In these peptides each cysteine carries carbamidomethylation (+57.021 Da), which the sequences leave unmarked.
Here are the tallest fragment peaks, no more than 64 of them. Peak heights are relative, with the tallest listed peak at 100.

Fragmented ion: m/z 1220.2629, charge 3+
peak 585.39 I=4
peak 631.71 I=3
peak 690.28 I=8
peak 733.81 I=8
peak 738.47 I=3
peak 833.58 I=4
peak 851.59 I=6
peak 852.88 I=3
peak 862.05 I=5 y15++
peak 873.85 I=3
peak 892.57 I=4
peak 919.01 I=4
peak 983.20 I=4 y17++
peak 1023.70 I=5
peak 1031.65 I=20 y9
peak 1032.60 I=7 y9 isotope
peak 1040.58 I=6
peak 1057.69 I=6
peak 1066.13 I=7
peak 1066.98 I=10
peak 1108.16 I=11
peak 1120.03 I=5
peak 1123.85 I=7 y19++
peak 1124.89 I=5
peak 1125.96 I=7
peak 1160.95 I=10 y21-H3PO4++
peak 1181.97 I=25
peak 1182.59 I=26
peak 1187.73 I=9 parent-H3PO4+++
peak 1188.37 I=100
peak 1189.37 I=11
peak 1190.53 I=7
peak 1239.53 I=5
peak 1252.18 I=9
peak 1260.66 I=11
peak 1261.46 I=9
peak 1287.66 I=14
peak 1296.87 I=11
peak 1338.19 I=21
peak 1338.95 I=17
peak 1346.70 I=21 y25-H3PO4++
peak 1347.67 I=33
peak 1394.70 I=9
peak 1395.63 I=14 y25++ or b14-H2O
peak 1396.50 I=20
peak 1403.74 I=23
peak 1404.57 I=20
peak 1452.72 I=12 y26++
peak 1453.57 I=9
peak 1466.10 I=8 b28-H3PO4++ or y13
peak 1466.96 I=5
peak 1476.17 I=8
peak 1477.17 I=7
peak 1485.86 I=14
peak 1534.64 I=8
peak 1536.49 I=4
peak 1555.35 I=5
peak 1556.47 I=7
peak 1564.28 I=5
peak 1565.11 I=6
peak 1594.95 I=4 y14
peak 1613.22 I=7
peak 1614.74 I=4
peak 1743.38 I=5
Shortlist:
- GEFTGTYITAVTATS(ph)NEIKESPLHGTQNTINKR - weak, 55%
- GEFTGTYITAVTATSNEIKES(ph)PLHGTQNTINKR - very weak, 20%
- GEFTGTYITAVTAT(ph)SNEIKESPLHGTQNTINKR - very weak, 15%
These differ only in where the modification sits.
Neutral mass: 3657.767 Da

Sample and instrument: Sample organism: Homo sapiens. Experimental condition: strain: MDA-MB-231; material: cells; extract: avidin pulldown of biotinylated proteins. The proteins were cleaved with trypsin. Spectra from LTQ Orbitrap Velos. Fragment tolerance: 0.5 m/z.